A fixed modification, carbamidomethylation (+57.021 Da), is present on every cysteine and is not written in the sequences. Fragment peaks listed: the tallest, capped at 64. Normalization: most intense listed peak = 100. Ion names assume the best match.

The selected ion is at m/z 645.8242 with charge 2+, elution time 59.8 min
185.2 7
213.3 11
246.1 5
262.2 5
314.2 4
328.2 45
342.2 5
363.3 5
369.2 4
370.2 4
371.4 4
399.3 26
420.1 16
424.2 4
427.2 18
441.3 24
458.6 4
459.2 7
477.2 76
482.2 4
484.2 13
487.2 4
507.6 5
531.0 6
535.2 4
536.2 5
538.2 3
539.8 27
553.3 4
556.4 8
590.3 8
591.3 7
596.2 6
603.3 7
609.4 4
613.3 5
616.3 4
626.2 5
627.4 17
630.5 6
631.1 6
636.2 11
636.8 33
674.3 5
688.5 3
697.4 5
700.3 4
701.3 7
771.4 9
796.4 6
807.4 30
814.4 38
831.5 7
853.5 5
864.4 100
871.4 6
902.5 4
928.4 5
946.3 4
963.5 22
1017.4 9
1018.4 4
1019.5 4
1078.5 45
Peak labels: 864.4 is y9 | 477.2 is y5 | 1078.5 is y11 | 328.2 is b3 | 814.4 is b8 | 636.8 is precursor-H2O++ | 807.4 is y8 | 539.8 is y11++ | 399.3 is a4 | 963.5 is y10 | 427.2 is b4 | 420.1 is y4 | 484.2 is b5 | 213.3 is b2 | 590.3 is y6 | 459.2 is y5-H2O | 185.2 is a2 | 701.3 is b7 | 871.4 is b9 | 796.4 is b8-H2O | 928.4 is b10 | 626.2 is b6-H2O | 262.2 is y2 | 363.3 is y3 | 853.5 is b9-H2O | 616.3 is a6
Candidates, best first:
  VLDVGCGIGGTSR	0.99
Chemical formula: C52H91N17O19S; Intensity explained: 71%; Bonds covered: 9 of 12; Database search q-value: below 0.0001; Source protein: Methyltransferase domain-containing protein (AB1Y20_019282, A0AB34JU75); Protein positions: 166-178; Organism: Prymnesium parvum; Order taken from the database: V1-L2, C6-G7, S12-R13

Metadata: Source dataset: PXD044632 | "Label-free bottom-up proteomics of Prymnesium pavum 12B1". The biological material was derived from Prymnesium parvum. Sample details: strain: 12B1; material: lyophilized cell pellet; extract: tryptic peptides (urea/SDS lysate). enzyme=trypsin. Peptides were fragmented with CID and the spectra were recorded on Orbitrap Fusion. Fragments were measured at unit resolution, so match them within 0.5 m/z.